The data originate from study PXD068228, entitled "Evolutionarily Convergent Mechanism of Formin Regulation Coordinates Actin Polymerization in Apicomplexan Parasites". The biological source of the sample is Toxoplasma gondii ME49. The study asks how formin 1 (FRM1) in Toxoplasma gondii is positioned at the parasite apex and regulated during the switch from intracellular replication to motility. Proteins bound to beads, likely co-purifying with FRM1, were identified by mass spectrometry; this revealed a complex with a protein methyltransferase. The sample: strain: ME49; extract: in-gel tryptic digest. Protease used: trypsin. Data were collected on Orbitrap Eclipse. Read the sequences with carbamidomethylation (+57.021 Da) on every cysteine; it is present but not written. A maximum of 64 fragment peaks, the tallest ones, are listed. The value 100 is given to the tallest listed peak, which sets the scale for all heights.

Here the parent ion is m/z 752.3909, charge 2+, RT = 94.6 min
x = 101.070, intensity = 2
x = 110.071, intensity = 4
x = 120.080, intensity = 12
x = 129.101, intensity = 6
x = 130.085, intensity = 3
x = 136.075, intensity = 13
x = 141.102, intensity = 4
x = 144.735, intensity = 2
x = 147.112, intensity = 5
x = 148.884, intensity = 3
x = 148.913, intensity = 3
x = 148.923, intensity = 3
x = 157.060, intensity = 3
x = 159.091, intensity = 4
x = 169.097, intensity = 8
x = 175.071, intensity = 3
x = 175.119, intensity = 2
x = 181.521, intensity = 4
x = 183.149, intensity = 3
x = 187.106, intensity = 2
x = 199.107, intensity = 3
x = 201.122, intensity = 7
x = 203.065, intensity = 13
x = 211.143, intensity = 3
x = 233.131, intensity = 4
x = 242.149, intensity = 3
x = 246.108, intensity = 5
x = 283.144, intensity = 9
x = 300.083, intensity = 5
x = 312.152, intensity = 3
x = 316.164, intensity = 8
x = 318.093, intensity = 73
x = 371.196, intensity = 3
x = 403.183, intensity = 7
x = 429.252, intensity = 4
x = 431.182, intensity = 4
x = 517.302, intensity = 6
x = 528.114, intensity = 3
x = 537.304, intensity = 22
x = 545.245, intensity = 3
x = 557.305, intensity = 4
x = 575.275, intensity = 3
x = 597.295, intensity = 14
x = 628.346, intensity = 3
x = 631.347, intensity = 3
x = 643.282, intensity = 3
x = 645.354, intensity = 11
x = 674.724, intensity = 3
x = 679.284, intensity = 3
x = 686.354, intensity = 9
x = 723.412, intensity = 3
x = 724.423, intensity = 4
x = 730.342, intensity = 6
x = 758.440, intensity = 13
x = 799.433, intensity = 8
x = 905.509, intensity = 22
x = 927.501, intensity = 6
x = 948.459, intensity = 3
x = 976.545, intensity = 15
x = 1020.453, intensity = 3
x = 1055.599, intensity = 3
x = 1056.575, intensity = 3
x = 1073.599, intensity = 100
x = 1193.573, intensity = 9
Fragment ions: y1 +K (147.11) | y4 +ELQ (517.30) | y5 +Q (645.35) | y6 +L (758.44) | y7 +F (905.51) | y8 +A (976.55) | y9 +P (1073.60) | y9^2 (537.30) | b2 +SD (203.07) | b3 +D (318.09) | b4 +L (431.18) | y1-H2O (129.10) | y1-NH3 (130.09) | y9-H2O (1055.60) | y9-NH3 (1056.58) | b3-H2O (300.08) | a2 (175.07) | a4 (403.18) | internal PA-CO (141.10) | internal PA (169.10) | internal LP-CO (183.15) | internal LP (211.14) | internal LQ (242.15) | internal PAF (316.16) | internal LPAF (429.25) | internal PAFLQ (557.31) | internal PAFLQE (686.35) | imm. Q (101.07) | imm. F (120.08)
Candidates: {"SDDLPAFLQELQK": "99%"}
Theoretical neutral mass: 1502.7617 Da
Precursor error: +3.7 ppm
Neutral mass: 1502.767 Da
Order not shown by the fragments: S1-D2, E10-Q12